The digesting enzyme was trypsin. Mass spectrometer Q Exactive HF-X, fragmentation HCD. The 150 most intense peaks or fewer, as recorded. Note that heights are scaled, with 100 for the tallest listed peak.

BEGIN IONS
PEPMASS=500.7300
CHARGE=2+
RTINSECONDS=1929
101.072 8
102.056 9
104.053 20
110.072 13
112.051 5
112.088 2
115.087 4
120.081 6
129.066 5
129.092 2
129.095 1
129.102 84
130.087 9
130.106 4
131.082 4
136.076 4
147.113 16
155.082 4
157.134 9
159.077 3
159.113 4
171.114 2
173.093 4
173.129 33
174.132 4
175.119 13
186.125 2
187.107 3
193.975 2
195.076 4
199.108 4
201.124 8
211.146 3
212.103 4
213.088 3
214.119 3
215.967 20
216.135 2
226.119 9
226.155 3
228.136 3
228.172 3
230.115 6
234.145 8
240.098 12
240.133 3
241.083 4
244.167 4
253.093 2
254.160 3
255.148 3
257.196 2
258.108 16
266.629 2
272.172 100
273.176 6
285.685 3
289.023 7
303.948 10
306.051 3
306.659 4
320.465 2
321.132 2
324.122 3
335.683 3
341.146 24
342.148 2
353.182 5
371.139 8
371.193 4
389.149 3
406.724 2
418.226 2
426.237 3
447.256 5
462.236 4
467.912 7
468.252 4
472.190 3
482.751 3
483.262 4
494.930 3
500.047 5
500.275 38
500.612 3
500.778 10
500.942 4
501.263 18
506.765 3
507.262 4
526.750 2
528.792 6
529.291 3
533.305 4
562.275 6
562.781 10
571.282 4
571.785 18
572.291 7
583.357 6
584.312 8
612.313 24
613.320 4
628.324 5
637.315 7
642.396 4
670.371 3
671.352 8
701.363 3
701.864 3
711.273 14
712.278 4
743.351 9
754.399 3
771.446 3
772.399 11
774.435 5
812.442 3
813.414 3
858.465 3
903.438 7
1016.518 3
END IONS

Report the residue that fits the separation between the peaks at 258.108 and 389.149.
Peak-to-peak difference 131.041; matches methionine (M), residue mass 131.040.

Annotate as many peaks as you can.
m/z 175.119: y1+
m/z 272.172: y2+
m/z 612.313: y5+
m/z 306.659: y5++
m/z 743.351: y6+
m/z 258.108: b2+
m/z 389.149: b3+
m/z 254.160: y2-H2O+
m/z 255.148: y2-NH3+
m/z 240.098: b2-H2O+
m/z 241.083: b2-NH3+
m/z 371.139: b3-H2O+
m/z 711.273: b6-H2O+
m/z 101.072: a1+
m/z 230.115: a2+
m/z 341.146: int(PQD)
m/z 472.190: int(MPQD)
m/z 102.056: imm E
m/z 104.053: imm M
m/z 112.088: imm R-NH3
m/z 273.176: y2+ 13C
m/z 342.148: int(PQD) 13C
m/z 613.320: y5+ 13C
m/z 712.278: b6-H2O+ 13C

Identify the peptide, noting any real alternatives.
- QEMPQDPR (prob. 98%)
Further peaks fit a co-eluting peptide: VKEQLMTSHNVSK, charge 3, m/z 500.93; its peaks: y1+ 147.113, b2+ 228.172, y2+ 234.145, y4+ 447.256, y5+ 584.312, y6+ 671.352, y7+ 772.399, y8+ 903.438, y9+ 1016.518